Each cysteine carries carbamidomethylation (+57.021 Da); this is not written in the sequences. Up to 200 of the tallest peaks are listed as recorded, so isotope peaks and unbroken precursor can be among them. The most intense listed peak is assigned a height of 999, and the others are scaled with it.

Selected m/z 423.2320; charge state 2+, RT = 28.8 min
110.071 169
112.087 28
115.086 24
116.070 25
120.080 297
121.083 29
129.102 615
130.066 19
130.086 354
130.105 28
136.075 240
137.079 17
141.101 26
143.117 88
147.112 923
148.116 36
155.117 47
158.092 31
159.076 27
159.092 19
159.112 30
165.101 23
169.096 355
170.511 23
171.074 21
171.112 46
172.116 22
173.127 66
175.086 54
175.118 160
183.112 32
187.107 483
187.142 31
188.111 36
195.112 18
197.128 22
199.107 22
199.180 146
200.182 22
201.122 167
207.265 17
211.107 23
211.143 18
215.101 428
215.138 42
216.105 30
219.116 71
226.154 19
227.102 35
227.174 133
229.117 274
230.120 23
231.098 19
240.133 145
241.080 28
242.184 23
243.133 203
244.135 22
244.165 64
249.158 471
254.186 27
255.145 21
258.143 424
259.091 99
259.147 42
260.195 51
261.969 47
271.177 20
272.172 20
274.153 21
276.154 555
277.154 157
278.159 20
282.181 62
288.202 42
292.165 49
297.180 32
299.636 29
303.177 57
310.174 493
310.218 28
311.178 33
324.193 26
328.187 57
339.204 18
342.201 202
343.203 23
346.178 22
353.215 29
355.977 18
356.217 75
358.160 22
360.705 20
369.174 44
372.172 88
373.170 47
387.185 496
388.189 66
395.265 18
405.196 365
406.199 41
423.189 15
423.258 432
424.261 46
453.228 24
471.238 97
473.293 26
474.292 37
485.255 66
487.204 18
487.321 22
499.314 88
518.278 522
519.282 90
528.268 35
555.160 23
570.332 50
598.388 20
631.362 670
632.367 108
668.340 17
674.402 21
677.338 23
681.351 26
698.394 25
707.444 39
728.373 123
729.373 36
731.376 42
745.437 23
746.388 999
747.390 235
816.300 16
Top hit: VDLLEEK
Match probability: 99%
Elemental formula: C37H64N8O14; Monoisotopic mass: 844.4542 Da; Mass error: -5.6 ppm; Intensity explained: 68%; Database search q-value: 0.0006; From protein: Epidermal growth factor-like protein 7 (EGFL7, Q9UHF1); Protein's organism: Homo sapiens; Observed mass: 844.449 Da
Explained peaks: 129.102: y1-H2O, 130.086: y1-NH3, 130.105: y1-H2O isotope, 147.112: y1, 148.116: y1 isotope, 187.107: a2, 188.111: a2 isotope, 199.180: internal LL-CO, 200.182: internal LL-CO isotope, 201.122: internal DL-CO, 215.101: b2, 215.138: internal LE-CO, 216.105: b2 isotope, 227.174: internal LL, 229.117: internal DL, 230.120: internal DL isotope, 231.098: internal EE-CO, 241.080: internal EE-H2O, 243.133: internal LE, 244.135: internal LE isotope, 258.143: y2-H2O, 259.091: internal EE, 259.147: y2-H2O isotope, 276.154: y2, 277.154: y2 isotope, 278.159: y2 2nd isotope, 310.174: b3-H2O, 311.178: b3-H2O isotope, 328.187: b3, 342.201: internal DLL, 343.203: internal DLL isotope, 356.217: internal LLE, 372.172: internal LEE, 387.185: y3-H2O, 388.189: y3-H2O isotope, 405.196: y3, 406.199: y3 isotope, 485.255: internal LLEE, 518.278: y4, 519.282: y4 isotope, 631.362: y5, 632.367: y5 isotope, 728.373: y6-H2O, 729.373: y6-H2O isotope, 746.388: y6, 747.390: y6 isotope

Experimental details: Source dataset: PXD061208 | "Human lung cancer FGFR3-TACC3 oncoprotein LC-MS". The sample was sourced from Homo sapiens. The study looks for interaction partners that may mediate oncogenesis driven by the FGFR3-TACC3 fusion in lung cancer. FLAG immunoprecipitates from A549 cells expressing FGFR3 or one of two FGFR3-TACC3 fusion variants (FTS, FTL) were analysed by label-free quantitative proteomics. Proteolysis was carried out with trypsin. Acquisition: HCD on Orbitrap Exploris 480.